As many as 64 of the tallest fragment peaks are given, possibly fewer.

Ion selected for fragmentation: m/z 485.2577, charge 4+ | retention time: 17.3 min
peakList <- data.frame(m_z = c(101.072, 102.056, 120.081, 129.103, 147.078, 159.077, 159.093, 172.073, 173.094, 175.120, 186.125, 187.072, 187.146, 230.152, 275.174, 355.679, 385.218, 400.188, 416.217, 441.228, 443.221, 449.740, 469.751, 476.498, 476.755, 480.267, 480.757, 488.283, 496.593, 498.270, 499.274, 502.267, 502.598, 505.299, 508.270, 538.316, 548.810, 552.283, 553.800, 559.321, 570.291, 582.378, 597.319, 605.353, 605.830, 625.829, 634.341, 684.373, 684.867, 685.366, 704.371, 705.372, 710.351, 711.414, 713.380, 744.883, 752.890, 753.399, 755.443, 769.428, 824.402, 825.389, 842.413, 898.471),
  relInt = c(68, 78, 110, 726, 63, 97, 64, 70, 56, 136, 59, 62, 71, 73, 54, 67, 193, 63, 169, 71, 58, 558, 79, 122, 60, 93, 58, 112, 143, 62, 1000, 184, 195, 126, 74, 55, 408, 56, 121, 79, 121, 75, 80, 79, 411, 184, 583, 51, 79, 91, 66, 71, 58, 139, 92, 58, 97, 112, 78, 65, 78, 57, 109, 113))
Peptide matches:
1. TKGEPGTGNVVEAVRHMR [99%]
Calculated monoisotopic mass: 1936.9901 Da
Precursor error: +6.0 ppm
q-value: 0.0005
Stretches of unproven order: T1-K2, G3-E4, A13-R15, H16-M17
Ions assigned: y8^2 at 499.274, y11^2 at 634.341, y7^2 at 449.740, y10^2 at 605.830, y9^2 at 548.810, y6^2 at 385.218, y11-NH3^2 at 625.829, b4 at 416.217, y1 at 175.120, b6 at 570.291, y7 at 898.471, b9 at 842.413, internal GT at 159.077, y14-H2O^2 at 752.890, y13^2 at 713.380, y12^2+i at 685.366, y10-NH3^2 at 597.319, y12^2 at 684.867, Imm-E at 102.056, b9-H2O at 824.402, y14^3 at 508.270, b2 at 230.152, y7-NH3^2 at 441.228, internal GN at 172.073, b8-H2O^2 at 355.679, y13-H2O^2 at 704.371, y6 at 769.428, internal GE at 187.072, internal KG at 186.125, y3 at 443.221, parent-H2O^4 at 480.757, b8-H2O at 710.351, b6-H2O at 552.283

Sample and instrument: The material is from Desulfofundulus sp. TPOSR. Conditions of this sample: strain: TPOSR (DSM 110707); genome: GCF_011393055.1; material: cells; treatment: methanol (20 mM) as electron donor; time: mid-exponential phase. Proteins were digested with trypsin. For these measurements the instrument was Orbitrap Exploris 480 and fragmentation was done by HCD.